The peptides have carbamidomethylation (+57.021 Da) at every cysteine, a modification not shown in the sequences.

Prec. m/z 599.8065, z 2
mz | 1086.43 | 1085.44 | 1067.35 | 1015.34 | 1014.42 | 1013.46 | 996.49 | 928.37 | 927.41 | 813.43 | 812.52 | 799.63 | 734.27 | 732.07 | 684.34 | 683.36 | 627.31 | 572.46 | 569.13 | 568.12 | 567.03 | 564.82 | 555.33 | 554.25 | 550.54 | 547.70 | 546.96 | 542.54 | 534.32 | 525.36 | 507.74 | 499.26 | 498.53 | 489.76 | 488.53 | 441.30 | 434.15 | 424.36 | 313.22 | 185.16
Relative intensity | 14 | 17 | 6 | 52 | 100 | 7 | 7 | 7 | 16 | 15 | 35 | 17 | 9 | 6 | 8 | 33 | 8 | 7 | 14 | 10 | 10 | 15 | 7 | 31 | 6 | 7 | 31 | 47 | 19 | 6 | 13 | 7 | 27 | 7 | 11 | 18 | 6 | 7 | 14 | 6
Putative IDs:
#1 IASDEEIQGTK(+8) - 99%
Modified residues: a heavy SILAC label on K11; Formula: C43[13C]6H83N11[15N]2O21; Calculated mass: 1197.5968 Da; Stretches of unproven order: G9-K11
Peak labels: 185.16 b2+; 313.22 y3+; 424.36 y4-NH3+; 441.30 y4+; 507.74 y9++; 534.32 y10-H2O++; 554.25 y5+; 555.33 y5+ 13C; 627.31 b6-H2O+; 683.36 y6+; 684.34 y6+ 13C; 812.52 y7+; 813.43 y7+ 13C; 927.41 y8+; 928.37 y8+ 13C; 996.49 y9-H2O+; 1014.42 y9+; 1015.34 y9+ 13C; 1067.35 y10-H2O+; 1085.44 y10+; 1086.43 y10+ 13C

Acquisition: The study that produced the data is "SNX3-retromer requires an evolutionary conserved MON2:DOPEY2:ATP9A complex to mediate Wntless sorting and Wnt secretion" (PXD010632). Species of origin: Homo sapiens. Experimental condition: strain: RPE-1; material: cell lysate; extract: GFP nanotrap immunoprecipitation; silac channels: GFP (light), GFP-SNX3 (medium), GFP-SNX12 (heavy). Peptides were generated by digestion with trypsin. MS2 spectra: CID, acquired on LTQ Orbitrap Velos. Fragment m/z values are accurate only to about 0.5.